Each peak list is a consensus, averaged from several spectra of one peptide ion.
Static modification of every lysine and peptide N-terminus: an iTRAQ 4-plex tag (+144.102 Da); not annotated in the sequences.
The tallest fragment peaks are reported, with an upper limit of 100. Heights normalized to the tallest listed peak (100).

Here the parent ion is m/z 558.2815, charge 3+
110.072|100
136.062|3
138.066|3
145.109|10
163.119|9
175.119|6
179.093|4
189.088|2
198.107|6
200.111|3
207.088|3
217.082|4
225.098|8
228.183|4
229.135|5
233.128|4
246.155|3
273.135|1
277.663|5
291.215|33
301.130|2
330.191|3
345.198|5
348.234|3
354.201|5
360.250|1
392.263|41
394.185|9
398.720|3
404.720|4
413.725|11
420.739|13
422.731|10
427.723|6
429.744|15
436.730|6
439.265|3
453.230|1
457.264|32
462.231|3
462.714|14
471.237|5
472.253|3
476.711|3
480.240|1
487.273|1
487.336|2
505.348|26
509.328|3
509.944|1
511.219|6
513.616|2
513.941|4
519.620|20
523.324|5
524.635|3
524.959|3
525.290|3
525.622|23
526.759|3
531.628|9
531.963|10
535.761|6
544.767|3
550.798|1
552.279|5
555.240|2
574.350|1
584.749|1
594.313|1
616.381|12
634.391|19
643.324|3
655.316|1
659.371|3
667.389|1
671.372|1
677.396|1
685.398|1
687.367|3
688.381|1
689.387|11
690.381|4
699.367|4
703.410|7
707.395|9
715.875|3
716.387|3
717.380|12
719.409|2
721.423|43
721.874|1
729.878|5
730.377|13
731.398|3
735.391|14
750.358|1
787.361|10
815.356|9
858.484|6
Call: RSS(+79.97)PYHSELTK
Confidence: 75%
Close rivals: RS(+79.97)SPYHSELTK 20%
Localization is not certain.
Species: Mus musculus
Fragment annotation (top candidate):
imm. H	110.072
tag ion	145.109
internal SE-CO	189.088
internal HS-H2O	207.088
internal SE	217.082
internal HS	225.098
b3-H3PO4(2+)	229.135
internal YH-CO	273.135
b4-H3PO4(2+)	277.663
y1	291.215
internal YH	301.130
a2	360.250
y2	392.263
y6-H2O(2+)	420.739
b6-H3PO4(2+)	427.723
y6(2+)	429.744
b3-H3PO4	457.264
b7-H3PO4(2+)	471.237
b6(2+)	476.711
y3-H2O	487.336
y3	505.348
b7-H2O(2+)	511.219
parent-H3PO4(3+)	525.622
b8-H3PO4(2+)	535.761
y8-H2O(2+)	550.798
parent-H2O(3+)	552.279
b3	555.240
b8(2+)	584.749
y9-H3PO4(2+)	594.313
y4-H2O	616.381
y4	634.391
y5-H2O	703.410
b5-H3PO4	717.380
y5	721.423
a5	787.361
b5	815.356
y6	858.484

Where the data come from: Biological source: Mus musculus. Fragmentation mode: HCD.